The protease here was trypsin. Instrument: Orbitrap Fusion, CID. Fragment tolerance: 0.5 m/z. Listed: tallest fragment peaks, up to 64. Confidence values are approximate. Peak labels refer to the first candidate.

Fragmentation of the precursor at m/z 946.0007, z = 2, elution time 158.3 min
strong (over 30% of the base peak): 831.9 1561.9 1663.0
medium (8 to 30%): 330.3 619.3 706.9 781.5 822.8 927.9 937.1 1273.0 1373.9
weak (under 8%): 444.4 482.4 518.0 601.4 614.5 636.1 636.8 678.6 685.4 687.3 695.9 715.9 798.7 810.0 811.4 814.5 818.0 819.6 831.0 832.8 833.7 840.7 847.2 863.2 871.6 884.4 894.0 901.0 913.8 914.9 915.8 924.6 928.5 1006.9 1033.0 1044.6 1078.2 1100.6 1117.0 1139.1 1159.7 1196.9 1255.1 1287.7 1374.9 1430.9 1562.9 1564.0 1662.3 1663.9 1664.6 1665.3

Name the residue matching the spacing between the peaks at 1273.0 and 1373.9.
gap=100.9; residue=threonine (T); residue mass=101.0

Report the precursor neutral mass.
1889.987 Da, i.e. (m/z − 1.00728) × 2.

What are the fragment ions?
330.3  y3 +TPL
619.3  y6 +TGM
614.5  b4
814.5  b6 +AE
1044.6  b8 +ET
1159.7  b9 +D
1273.0  b10 +I
1373.9  b11 +T
1430.9  b12 +G
1561.9  b13 +M
1663.0  b14 +T
601.4  y6-18
915.8  a7
937.1  precursor-18^2+
1374.9  b11 isotope
1562.9  b13 isotope
1663.9  b14 isotope

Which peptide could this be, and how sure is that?
[TMT6plex]-TLGLAEETDITGMTPL (confidence 99%)

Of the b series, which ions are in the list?
b4, b6, b8, b9, b10, b11, b12, b13 and b14.

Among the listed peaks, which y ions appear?
y3 and y6.

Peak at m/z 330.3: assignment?
The peak at m/z 330.3 is assigned to y3, which represents the last 3 residues (TPL), charge 1+.

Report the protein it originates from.
Narbonolide/10-deoxymethynolide synthase PikA1 (PAPYR_8948, A0ABQ8U9J5), residues 9169 to 9184.